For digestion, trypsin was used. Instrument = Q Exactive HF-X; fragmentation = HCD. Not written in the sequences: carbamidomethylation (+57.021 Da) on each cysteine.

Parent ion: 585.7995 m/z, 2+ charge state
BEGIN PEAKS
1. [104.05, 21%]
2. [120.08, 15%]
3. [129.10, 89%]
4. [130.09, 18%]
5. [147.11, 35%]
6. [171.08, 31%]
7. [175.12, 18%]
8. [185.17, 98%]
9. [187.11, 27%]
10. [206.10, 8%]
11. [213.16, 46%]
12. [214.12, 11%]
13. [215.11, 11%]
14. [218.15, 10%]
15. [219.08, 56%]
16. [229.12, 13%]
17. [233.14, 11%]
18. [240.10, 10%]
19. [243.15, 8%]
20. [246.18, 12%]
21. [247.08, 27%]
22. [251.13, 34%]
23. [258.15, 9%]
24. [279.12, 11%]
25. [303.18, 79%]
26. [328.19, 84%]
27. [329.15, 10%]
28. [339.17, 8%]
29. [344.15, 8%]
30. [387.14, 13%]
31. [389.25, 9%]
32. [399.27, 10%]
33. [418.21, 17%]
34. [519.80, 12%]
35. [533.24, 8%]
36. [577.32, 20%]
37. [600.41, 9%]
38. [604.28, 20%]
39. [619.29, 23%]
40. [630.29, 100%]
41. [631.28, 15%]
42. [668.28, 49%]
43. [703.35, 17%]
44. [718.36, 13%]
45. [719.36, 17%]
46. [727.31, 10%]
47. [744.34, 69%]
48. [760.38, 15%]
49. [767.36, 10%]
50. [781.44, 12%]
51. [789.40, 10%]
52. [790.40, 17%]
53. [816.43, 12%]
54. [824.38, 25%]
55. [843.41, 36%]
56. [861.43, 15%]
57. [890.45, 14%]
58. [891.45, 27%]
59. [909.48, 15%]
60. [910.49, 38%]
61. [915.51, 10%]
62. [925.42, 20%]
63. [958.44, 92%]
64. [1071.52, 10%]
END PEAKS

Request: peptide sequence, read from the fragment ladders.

From precursor m/z 585.7995 and charge 2+, the neutral mass comes to 1169.584 Da.

Stepping through the y ions from the C-terminus, beginning from water plus a proton (19.018):
y1 175.12: +156.10 = R
y2 303.18: +128.06 = Q
y3 418.21: +115.03 = D
y5 630.29: +212.08 = a gap that could be D + P
y6 744.34: +114.05 = N
y7 843.41: +99.07 = V
y8 958.44: +115.03 = D
y9 1071.52: +113.08 = L/I
The gap from the last y ion to the whole peptide (MH+) is 99.07, which corresponds to V

The b series goes from the N-terminus, and its starting value is a proton (1.007):
b2 213.16: +212.15 = a gap that could be L/I + V
b3 328.19: +115.03 = D

Together the steps give VLDVN(212.08 Da)DQR, with each open stretch written as its mass. L stands for leucine or isoleucine, which have the same mass.

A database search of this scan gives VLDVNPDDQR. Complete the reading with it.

PD weighs 212.080, for the gap of 212.08.
The whole peptide comes to 1169.568 Da, against 1169.584 measured.

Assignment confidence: 99%
Ions assigned:
* 175.12 = y1
* 303.18 = y2
* 418.21 = y3
* 630.29 = y5
* 744.34 = y6
* 843.41 = y7
* 958.44 = y8
* 1071.52 = y9
* 213.16 = b2
* 328.19 = b3
* 727.31 = y6-17
* 185.17 = a2
* 187.11 = internal DV-28
* 214.12 = internal VN
* 215.11 = internal DV
* 229.12 = internal LD
* 329.15 = internal DVN
Looks chimeric with: DMTGVGMM(ox)DAK, charge 2, m/z 586.25; its peaks: y1 147.11, y2 218.15, b2 247.08, y6 668.28, y7 767.36, y8 824.38, y9 925.42